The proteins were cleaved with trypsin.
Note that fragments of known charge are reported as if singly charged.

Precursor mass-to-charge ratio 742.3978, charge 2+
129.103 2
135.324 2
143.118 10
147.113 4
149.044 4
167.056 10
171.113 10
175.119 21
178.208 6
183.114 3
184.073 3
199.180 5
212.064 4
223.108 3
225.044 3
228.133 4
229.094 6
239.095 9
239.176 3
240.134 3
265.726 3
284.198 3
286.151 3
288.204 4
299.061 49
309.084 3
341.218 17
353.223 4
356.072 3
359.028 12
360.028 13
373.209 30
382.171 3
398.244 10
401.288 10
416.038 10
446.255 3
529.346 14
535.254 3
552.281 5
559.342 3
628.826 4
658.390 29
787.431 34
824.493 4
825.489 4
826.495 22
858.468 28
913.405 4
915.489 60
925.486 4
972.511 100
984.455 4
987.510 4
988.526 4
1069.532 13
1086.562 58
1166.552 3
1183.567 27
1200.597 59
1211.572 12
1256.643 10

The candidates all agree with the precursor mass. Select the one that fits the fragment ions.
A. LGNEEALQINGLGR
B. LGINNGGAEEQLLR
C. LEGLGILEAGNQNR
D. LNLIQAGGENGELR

It is B, LGINNGGAEEQLLR.

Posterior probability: 0.99
Peak assignments: y1 at 175.119, y2 at 288.204, y3 at 401.288, y4 at 529.346, y5 at 658.390, y6 at 787.431, y7 at 858.468, y8 at 915.489, y9 at 972.511, y10 at 1086.562, y11 at 1200.597, b2 at 171.113, b3 at 284.198, b4 at 398.244, y10-NH3 at 1069.532, y11-NH3 at 1183.567, b6-NH3 at 552.281, a2 at 143.118, internal IN at 228.133, internal NN at 229.094